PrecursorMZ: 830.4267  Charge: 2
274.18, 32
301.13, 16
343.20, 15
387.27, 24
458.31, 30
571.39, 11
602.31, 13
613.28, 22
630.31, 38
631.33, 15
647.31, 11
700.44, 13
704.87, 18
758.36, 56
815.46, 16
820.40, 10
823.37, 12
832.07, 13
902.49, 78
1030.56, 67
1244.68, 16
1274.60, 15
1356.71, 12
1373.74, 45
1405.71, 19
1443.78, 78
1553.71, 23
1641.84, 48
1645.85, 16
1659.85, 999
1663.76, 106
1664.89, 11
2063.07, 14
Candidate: SEAQK[hydroxyisobutyryl]QSDELALVR (high)
Modified residues: hydroxyisobutyrylation on K5 | Matched intensity: 78% | Cleavages seen: 10 of 13 | Species: Mus musculus | Residues whose order the peaks leave open: S1-E2, A3-Q4, V13-R14
Identified fragments: 274.18 = y(2) | 387.27 = y(3) | 458.31 = y(4) | 571.39 = y(5) | 602.31 = a(5) | 613.28 = b(5)-NH3 | 630.31 = b(5) | 700.44 = y(6) | 758.36 = b(6) | 815.46 = y(7) | 902.49 = y(8) | 1030.56 = y(9) | 1244.68 = y(10) | 1443.78 = y(12) | 1659.85 = parent

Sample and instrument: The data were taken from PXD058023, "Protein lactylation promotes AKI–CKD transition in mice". The sample originates from Mus musculus. Recorded for this sample: material: kidney. The protein sample was treated with trypsin for digestion. The mass spectrometer was timsTOF Pro. Multiply charged fragments may be listed at their singly charged m/z, since the data were charge-deconvoluted.